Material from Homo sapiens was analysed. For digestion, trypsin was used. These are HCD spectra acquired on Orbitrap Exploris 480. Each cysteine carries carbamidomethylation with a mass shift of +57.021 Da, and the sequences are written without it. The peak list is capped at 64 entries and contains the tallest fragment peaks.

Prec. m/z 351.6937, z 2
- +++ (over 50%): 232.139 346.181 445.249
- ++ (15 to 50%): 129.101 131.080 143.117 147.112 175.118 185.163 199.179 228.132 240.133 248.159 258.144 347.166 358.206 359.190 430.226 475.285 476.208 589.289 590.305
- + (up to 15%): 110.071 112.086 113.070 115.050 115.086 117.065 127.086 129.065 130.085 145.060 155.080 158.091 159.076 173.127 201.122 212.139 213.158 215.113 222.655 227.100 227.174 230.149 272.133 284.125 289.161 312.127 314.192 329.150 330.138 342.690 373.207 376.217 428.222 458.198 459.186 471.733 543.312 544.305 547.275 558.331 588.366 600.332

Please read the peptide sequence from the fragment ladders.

Precursor m/z = 351.6937, charge = 2+, neutral mass = 701.373 Da.

y ladder (C-terminus first), start = water + proton (19.018):
y1 175.118: +156.100 = R
y2 232.139: +57.021 = G
y3 289.161: +57.022 = G
y4 346.181: +57.020 = G
y5 445.249: +99.068 = V
y6 558.331: +113.082 = L/I
From the final y ion to the full peptide (MH+): 144.05 = a gap consistent with G + S

The b ladder begins at 1.007 (a proton) and is read from the N-terminus:
b2 145.060: +144.053 = a gap consistent with G + S
b3 258.144: +113.084 = L/I

Sequence with mass gaps: <gap 144.053>LVGGGR. L = Leu or Ile.

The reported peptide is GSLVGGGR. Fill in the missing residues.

Gap 144.053 -> GS (144.053)
Its calculated mass is 701.382 Da, and the precursor gives 701.373.

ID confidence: 90%
Peak annotations:
175.12,y1 +R
232.14,y2 +G
289.16,y3 +G
346.18,y4 +G
445.25,y5 +V
558.33,y6 +L
145.06,b2 +GS
258.14,b3 +L
158.09,y1-NH3
215.11,y2-NH3
272.13,y3-NH3
428.22,y5-NH3
240.13,b3-H2O
117.07,a2
230.15,a3
342.69,parent-H2O²⁺
112.09,imm. R-NH3